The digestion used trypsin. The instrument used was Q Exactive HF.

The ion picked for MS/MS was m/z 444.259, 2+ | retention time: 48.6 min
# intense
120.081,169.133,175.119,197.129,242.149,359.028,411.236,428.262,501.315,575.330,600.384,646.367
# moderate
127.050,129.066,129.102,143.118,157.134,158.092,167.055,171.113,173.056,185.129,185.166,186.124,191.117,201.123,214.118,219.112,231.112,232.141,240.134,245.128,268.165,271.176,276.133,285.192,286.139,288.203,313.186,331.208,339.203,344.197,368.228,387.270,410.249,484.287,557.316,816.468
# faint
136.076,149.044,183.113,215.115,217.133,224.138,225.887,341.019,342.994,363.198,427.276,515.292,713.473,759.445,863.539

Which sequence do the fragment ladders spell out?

The precursor is at m/z 444.259, its charge is 2+, and its neutral mass is 886.503 Da.

Reading from the C-terminal end, the y series starts at water plus a proton (19.018):
y1 175.119: +156.101 = R
y2 232.141: +57.022 = G
y3 331.208: +99.067 = V
y4 428.262: +97.054 = P
y5 575.330: +147.068 = F
y6 646.367: +71.037 = A
y7 759.445: +113.078 = L/I
y8 816.468: +57.023 = G
From the last y ion to the whole peptide (MH+): 71.04 = A

b-ion series, N-terminus onward, starting at 1.007 (a proton):
b 129.066: +128.059 = tentatively Q, or A + G, order unknown
b 242.149: +113.083 = L/I
b 313.186: +71.037 = A

matched_peptide = AGLAFPVGR; calculated_mass = 886.502 Da. Caveat: nothing in these steps tells L from I.

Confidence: almost certain, 99%
Fragment assignments:
- 175.119: y1
- 232.141: y2
- 331.208: y3
- 428.262: y4
- 575.330: y5
- 646.367: y6
- 759.445: y7
- 816.468: y8
- 129.066: b2
- 242.149: b3
- 313.186: b4
- 158.092: y1-NH3
- 215.115: y2-NH3
- 410.249: y4-H2O
- 411.236: y4-NH3
- 224.138: b3-H2O
- 285.192: a4
- 143.118: int(GL-CO)
- 157.134: int(LA-CO)
- 169.133: int(PV-CO)
- 171.113: int(GL)
- 185.129: int(LA)
- 191.117: int(AF-CO)
- 197.129: int(PV)
- 217.133: int(FP-CO)
- 219.112: int(AF)
- 245.128: int(FP)
- 344.197: int(FPV)
- 120.081: imm. F